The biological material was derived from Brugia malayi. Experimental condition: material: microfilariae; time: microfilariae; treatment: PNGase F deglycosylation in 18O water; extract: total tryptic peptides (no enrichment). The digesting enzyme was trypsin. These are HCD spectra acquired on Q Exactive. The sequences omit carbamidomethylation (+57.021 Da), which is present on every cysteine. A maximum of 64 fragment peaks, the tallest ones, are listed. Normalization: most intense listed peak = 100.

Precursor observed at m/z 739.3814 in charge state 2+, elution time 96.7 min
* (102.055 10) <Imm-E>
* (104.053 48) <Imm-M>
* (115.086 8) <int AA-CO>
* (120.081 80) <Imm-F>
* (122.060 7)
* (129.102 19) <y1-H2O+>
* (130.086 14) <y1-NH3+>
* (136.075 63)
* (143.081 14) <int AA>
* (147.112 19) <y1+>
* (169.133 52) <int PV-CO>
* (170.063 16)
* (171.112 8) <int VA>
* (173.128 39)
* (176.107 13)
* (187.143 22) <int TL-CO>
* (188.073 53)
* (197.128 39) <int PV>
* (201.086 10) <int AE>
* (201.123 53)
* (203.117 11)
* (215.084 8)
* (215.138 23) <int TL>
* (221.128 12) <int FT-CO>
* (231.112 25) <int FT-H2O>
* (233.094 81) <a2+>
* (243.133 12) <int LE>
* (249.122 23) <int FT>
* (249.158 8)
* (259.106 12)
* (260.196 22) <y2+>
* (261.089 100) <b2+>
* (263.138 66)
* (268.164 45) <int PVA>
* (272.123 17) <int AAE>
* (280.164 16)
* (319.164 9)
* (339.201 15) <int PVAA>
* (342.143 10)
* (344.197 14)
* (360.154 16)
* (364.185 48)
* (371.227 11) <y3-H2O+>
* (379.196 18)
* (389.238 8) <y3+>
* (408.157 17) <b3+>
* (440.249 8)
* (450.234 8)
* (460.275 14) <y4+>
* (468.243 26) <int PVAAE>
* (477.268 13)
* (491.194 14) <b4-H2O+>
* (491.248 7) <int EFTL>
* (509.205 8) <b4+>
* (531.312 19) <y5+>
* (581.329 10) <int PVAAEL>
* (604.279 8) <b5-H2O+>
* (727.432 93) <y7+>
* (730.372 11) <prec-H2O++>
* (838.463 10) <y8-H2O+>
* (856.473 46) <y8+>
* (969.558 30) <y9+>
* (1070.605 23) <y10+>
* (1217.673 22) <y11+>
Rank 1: MEFTLEPVAAELK
Confidence: almost certain, 99%
Alternatives: none close
Mods: none | Molecular formula: C67H108N14O21S | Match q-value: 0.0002 | Protein match: Phosphoglycerate kinase (bma-pgk-1, A0A0H5S3P5) | Protein's organism: Brugia malayi | Order not fixed by the main ion series: M1-E2, P7-V8